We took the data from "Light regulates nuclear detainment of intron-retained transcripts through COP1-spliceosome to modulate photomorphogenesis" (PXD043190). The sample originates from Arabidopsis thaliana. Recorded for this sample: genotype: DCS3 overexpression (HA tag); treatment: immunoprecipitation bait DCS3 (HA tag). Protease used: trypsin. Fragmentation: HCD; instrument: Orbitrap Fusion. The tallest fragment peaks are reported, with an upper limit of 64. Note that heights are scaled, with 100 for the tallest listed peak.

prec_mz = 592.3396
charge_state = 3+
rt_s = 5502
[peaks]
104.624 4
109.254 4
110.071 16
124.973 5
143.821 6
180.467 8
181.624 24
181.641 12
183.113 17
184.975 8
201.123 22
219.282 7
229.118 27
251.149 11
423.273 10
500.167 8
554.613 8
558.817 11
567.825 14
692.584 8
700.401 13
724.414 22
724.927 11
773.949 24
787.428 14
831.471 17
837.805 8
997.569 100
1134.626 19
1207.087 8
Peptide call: LDVTVLHPLSPEVISR - 0.90
PTMs: none
Chemical formula: C80H135N21O24
Calculated monoisotopic mass: 1773.9989 Da
Precursor error: -1.1 ppm
Intensity explained: 66%
Observed mass: 1773.997 Da
Assigned peaks: Imm-H = 110.071, a2+ = 201.123, b2+ = 229.118, internal LH = 251.149, y10-H2O++ = 558.817, y10++ = 567.825, y6+ = 700.401, y13++ = 724.414, y14++ = 773.949, y7+ = 787.428, y15++ = 831.471, y9+ = 997.569, y10+ = 1134.626